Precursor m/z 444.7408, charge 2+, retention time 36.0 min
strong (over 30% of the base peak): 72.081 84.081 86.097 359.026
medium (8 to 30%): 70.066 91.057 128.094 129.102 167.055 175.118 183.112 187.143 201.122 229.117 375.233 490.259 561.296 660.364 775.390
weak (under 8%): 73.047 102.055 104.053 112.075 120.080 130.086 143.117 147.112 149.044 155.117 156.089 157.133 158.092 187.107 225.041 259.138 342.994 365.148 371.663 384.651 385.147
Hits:
1. LDVADVTR (99%)
Cleavages seen: 6 of 7; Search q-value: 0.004; Protein: Sulfatase-modifying factor enzyme-like domain-containing protein (NITMOv2_4541, A0A0K2GJ04); Residues: 25-32; Species: Nitrospira moscoviensis; Stretches of unproven order: V6-T7
Fragment matches:
- imm V, 72.08
- imm L/I, 86.10
- y1-NH3+, 158.09
- y1+, 175.12
- a2+, 201.12
- b2+, 229.12
- y2-NH3+, 259.14
- y3+, 375.23
- y4+, 490.26
- y5+, 561.30
- y6+, 660.36
- y7+, 775.39

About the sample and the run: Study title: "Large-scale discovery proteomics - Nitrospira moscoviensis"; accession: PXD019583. Taxon: Nitrospira moscoviensis. Experimental condition: run type: fraction series; strain: M-1; genome: NZ_CP011801.1; material: cells; medium: NOB mineral salts medium with nitrite; setting: membrane bioreactor, steady state; extract: soluble protein fraction, high pH reversed-phase fractionated; fraction: high pH fraction 2. Digestion protease: trypsin. Instrument: Q Exactive.